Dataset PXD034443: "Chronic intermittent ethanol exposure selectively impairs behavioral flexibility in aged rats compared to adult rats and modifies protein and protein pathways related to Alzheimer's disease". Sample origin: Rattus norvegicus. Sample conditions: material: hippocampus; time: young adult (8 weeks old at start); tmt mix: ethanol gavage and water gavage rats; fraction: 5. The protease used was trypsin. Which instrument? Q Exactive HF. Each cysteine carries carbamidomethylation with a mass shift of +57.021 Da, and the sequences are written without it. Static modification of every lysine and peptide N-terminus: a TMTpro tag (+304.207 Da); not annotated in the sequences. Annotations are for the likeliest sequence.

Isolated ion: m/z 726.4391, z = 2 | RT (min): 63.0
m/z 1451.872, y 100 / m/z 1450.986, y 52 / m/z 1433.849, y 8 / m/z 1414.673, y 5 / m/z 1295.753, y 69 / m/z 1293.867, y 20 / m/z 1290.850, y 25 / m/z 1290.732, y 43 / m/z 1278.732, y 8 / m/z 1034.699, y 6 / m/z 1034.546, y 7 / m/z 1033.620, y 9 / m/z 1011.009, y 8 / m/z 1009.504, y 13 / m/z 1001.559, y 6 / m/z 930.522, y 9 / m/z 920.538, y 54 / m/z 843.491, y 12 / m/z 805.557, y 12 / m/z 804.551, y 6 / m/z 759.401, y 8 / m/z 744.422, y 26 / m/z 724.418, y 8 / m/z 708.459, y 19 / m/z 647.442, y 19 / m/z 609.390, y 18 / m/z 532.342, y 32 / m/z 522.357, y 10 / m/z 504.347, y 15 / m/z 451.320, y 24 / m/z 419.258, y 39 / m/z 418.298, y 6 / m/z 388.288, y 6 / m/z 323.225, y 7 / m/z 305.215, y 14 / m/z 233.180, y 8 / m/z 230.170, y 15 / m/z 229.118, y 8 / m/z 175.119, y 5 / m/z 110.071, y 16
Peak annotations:
305.215  intact tag
419.258  b1
451.320  y1
504.347  a2
522.357  y2
532.342  b2
609.390  y3
708.459  y4
744.422  b4
843.491  b5
920.538  y6
930.522  b6
1001.559  b7
1033.620  y7
1451.872  precursor
Proposed peptides:
  NLPDVSAK (confidence 99%)
Chemical formula: C52[13C]14H112N12[15N]4O19
Theoretical neutral mass: 1450.8641 Da
Precursor error: -0.3 ppm
Explained intensity: 50%
Cleavages seen: 6 of 7
Species: Rattus norvegicus
Measured neutral mass: 1450.864 Da
Cleavage: one end was not made by the enzyme